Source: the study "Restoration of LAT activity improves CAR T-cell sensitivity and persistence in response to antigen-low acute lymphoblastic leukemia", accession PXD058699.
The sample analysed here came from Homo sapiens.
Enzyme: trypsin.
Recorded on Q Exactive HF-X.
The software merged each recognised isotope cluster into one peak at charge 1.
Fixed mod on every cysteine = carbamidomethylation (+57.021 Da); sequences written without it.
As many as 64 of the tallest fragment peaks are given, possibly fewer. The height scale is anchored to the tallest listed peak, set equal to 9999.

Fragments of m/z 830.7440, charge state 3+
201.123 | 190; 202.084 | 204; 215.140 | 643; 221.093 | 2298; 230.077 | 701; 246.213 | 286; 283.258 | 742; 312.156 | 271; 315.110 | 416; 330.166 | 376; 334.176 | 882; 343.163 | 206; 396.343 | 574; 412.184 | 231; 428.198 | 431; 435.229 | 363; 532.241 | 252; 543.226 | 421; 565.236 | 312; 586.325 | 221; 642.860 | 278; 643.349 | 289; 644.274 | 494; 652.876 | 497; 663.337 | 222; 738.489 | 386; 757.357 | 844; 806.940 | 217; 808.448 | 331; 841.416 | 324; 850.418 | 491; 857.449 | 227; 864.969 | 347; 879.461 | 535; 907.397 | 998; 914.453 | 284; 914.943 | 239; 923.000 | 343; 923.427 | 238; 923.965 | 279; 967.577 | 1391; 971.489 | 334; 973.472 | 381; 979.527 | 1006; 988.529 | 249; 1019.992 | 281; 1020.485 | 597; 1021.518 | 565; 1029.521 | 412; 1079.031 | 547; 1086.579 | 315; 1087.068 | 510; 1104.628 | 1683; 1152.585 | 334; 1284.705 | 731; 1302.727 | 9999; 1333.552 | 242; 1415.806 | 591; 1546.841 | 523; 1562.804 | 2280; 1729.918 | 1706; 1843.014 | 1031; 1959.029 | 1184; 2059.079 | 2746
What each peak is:
m/z 283.258: y2
m/z 396.343: y3
m/z 738.489: y6
m/z 967.577: y9
m/z 1104.628: y10
m/z 1302.727: y12
m/z 1415.806: y13
m/z 1546.841: y14
m/z 914.453: y16++
m/z 1079.031: y19++
m/z 221.093: b2
m/z 334.176: b3
m/z 435.229: b4
m/z 663.337: b6
m/z 1284.705: y12-H2O
m/z 642.860: y12-H2O++
m/z 643.349: y12-NH3++
m/z 808.448: y15-H3PO4++
m/z 1729.918: y16-H3PO4
m/z 1843.014: y17-H3PO4
m/z 979.527: y18-H3PO4++
m/z 1019.992: y18-NH3++
m/z 2059.079: y19-H3PO4
m/z 1086.579: y20-H3PO4++
m/z 532.241: b5-H2O
m/z 202.084: int. ND-CO
m/z 215.140: int. LT
m/z 230.077: int. ND
m/z 246.213: int. IK[Label:2H(4)]
m/z 312.156: int. LTD-H2O
m/z 330.166: int. LTD
m/z 343.163: int. DLN
m/z 565.236: int. PTHGGD
m/z 1020.485: y18-NH3++ isotope
Sequences that fit: {"GYLTDLNS[Phospho]MIPTHGGDINDIK[Label:2H(4)]K[Label:2H(4)]": "99%"}
PTMs: phosphorylation on S8, a SILAC label on K21 and a SILAC label on K22
Formula: C104H161[2H]8N28O38PS
Calculated mass: 2489.2113 Da
Precursor error: -0.5 ppm
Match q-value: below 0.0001
Organism: Homo sapiens
Residues the ladder does not order: G1-Y2, D5-L6, N7-S8, P11-T12, G14-D16, I17-D19